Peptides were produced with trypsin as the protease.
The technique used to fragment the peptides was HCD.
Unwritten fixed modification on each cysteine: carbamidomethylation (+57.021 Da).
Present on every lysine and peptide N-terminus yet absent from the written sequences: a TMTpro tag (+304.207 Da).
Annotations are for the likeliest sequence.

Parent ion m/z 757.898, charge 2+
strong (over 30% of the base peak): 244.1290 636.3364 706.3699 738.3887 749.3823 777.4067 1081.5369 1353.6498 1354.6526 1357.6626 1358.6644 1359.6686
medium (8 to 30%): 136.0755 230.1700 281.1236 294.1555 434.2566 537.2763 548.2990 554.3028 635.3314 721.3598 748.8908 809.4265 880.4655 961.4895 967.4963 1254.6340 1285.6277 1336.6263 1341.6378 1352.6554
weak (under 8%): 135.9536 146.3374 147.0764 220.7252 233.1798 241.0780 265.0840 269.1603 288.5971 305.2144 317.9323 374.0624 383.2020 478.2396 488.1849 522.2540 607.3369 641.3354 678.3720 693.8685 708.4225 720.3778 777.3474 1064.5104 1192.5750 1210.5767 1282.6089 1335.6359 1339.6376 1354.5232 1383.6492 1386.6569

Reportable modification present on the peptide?
Modifications to report: none.

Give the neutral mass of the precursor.
1513.781 Da, obtained as 2 × (m/z − 1.00728).

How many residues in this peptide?
Peptide length = 12 residues.

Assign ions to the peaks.
y1 147.0764; y2 244.1290; intact tag 305.2144; y3-17 383.2020; b1 434.2566; y5-17 537.2763; b2 548.2990; y5 554.3028; a3 607.3369; b3 635.3314; b10(2+) 636.3364; y6 641.3354; a4 678.3720; b4 706.3699; y7-18 720.3778; y7-17 721.3598; y7 738.3887; precursor-18(2+) 748.8908; precursor-17(2+) 749.3823; b5 777.4067; y8 809.4265; y9 880.4655; b7 961.4895; y10 967.4963; y11-17 1064.5104; y11 1081.5369; b10-17 1254.6340

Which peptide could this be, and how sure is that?
ENSAAPSPGRPQ
P(correct): 99%

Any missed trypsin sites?
The peptide contains none.

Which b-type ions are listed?
b1, b2, b3, b4, b5, b7 and b10.

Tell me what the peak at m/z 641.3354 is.
The ion y6 gives the peak at m/z 641.3354; it corresponds to the last 6 residues (SPGRPQ), charge 1+.